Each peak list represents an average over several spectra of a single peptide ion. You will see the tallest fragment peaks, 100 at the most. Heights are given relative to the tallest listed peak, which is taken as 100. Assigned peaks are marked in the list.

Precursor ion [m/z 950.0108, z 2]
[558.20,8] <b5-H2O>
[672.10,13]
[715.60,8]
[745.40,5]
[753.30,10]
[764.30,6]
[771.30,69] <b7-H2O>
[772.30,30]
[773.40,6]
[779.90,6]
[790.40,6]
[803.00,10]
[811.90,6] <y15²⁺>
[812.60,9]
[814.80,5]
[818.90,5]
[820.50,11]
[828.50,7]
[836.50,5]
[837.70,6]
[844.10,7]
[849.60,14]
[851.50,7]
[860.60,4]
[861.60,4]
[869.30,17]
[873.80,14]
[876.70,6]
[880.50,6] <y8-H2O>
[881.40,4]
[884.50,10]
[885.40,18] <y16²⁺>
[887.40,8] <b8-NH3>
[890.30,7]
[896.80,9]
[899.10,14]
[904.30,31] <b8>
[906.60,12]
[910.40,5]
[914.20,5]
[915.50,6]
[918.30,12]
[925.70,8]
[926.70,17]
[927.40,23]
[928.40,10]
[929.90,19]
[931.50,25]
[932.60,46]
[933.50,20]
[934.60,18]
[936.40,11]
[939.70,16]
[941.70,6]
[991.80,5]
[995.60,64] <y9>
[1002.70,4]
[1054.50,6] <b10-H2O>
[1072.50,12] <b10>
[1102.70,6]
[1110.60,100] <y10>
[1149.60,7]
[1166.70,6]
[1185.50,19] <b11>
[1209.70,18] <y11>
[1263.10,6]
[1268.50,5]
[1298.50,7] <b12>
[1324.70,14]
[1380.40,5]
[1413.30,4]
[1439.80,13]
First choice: EM(+15.99)ALDNVDPAILDLIIK
Match probability: 0.99
Modifications: oxidation on M2
Calculated monoisotopic mass: 1898.0071 Da
Share of listed intensity explained: 38%
Source protein: Kelch-like protein 41 (Klhl41, Q9ER30)
Position in protein: 73-89
Species: Rattus norvegicus

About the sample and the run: The specimen is from Rattus norvegicus. Fragmentation used: CID. Low-resolution MS/MS; allow 0.5 m/z on fragment masses.